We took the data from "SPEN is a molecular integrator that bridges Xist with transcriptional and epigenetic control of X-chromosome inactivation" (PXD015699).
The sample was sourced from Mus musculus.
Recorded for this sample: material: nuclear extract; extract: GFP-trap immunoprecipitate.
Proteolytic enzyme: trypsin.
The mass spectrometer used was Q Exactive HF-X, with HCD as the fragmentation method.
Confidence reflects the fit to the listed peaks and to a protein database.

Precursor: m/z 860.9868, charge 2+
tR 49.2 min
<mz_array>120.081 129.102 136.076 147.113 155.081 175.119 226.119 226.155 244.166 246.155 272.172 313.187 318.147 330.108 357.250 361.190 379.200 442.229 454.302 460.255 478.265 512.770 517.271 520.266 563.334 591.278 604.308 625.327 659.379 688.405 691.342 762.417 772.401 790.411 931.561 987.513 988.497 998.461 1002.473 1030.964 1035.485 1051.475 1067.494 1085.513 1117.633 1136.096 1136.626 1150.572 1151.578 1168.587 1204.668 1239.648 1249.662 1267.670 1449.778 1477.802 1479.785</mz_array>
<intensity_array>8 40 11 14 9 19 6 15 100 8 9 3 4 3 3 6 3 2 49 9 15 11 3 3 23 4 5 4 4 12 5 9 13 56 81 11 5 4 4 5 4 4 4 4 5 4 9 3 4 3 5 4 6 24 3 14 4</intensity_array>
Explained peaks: 147.113 y1; 244.166 y2; 357.250 y3; 454.302 y4; 931.561 y9; 517.271 b5; 604.308 b6; 691.342 b7; 790.411 b8; 1168.587 b12; 1267.670 b13; 1477.802 b15; 129.102 y1-H2O; 226.155 y2-H2O; 772.401 b8-H2O; 1151.578 b12-NH3; 1249.662 b13-H2O; 625.327 b13-H2O++; 762.417 a8; 155.081 int(GP); 226.119 int(AGP); 318.147 int(GPY); 379.200 int(PPPS); 478.265 int(PPPSV); 136.076 Y immonium
Best hit: KAGPYSSVPPPSVPLPK, probability 99%
PTMs: none | Monoisotopic mass: 1719.9560 Da | Precursor error: +1.8 ppm | Explained intensity: 70% | From protein: Nucleolar and coiled-body phosphoprotein 1 (Nolc1, E9Q5C9) | Organism: Mus musculus | Residues whose order the peaks leave open: K1-Y5, P9-S12